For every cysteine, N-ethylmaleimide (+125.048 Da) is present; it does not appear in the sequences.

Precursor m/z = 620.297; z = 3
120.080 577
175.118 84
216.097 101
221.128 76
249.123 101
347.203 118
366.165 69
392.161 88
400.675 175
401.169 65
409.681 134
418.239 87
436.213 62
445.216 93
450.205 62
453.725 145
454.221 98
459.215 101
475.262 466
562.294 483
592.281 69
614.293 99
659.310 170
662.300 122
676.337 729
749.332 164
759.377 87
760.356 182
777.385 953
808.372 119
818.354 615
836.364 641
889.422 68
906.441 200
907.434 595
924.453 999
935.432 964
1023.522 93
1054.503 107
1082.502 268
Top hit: NRYGNGSSVFTNSGATAR 0.99
Modifications: none | Molecular formula: C76H119N27O28 | Monoisotopic mass: 1857.8718 Da | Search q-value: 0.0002 | Observed mass: 1857.869 Da
Fragment annotation:
120.080 577 Imm-F
175.118 84 y1
216.097 101 TN internal
221.128 76 FT-CO internal
249.123 101 FT internal
347.203 118 y3
366.165 69 b7-H2O++
392.161 88 n/a
400.675 175 n/a
401.169 65 n/a
409.681 134 b8-H2O++
418.239 87 y4
436.213 62 n/a
445.216 93 n/a
450.205 62 n/a
453.725 145 y9-H2O++
454.221 98 y9-NH3++
459.215 101 b9-H2O++
475.262 466 y5
562.294 483 y6
592.281 69 b11++
614.293 99 precursor-H2O+++
659.310 170 y7-NH3
662.300 122 b6
676.337 729 y7
749.332 164 b7
759.377 87 y8-H2O
760.356 182 y8-NH3
777.385 953 y8
808.372 119 a8
818.354 615 b8-H2O
836.364 641 b8
889.422 68 n/a
906.441 200 y9-H2O
907.434 595 y9-NH3
924.453 999 y9
935.432 964 b9
1023.522 93 y10
1054.503 107 a10
1082.502 268 b10

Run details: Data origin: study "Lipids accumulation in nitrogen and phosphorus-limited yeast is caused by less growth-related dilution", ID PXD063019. Organisms in this study: Yarrowia lipolytica and Rhodotorula toruloides. Sample details: strain: IFO0880; material: cells; method: label-free data-dependent acquisition, Orbitrap Fusion Lumos. Digestion of the proteins employed trypsin. The peptide ions were fragmented by HCD.